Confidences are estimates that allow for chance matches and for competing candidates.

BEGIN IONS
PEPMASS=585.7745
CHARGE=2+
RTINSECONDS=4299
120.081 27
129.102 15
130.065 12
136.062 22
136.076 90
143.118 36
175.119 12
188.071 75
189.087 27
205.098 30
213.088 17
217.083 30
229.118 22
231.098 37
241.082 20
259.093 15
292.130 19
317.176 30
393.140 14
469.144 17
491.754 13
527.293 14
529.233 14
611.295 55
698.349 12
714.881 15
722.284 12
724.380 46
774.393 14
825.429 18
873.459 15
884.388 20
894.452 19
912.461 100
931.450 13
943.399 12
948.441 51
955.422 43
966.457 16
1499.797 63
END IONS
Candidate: EESTIRYSW, probability 99%
Mods: none
Chemical formula: C52H75N13O18
Matched intensity: 52%
Backbone bonds with an ion: 6 of 8
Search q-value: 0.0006
Protein match: Synemin (SYNM, O15061)
Location: 857-865
Order not shown by the fragments: R6-Y7
Fragment matches: y1 = 205.10; y2 = 292.13; y4 = 611.30; y5 = 724.38; y6 = 825.43; y7 = 912.46; b2 = 259.09; b8 = 966.46; y7-H2O = 894.45; b2-H2O = 241.08; b6-H2O = 698.35; b8-H2O = 948.44; a2 = 231.10; ST internal = 189.09; ES internal = 217.08; imm Y = 136.08

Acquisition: Sample species: Homo sapiens. Conditions of this sample: material: primary tumor tissue (colon); clinical group: colorectal adenocarcinoma; extract: HLA class I peptides (W6/32 immunoprecipitation). Digestion: none; peptides measured without protease treatment. For these measurements the instrument was Orbitrap Ascend.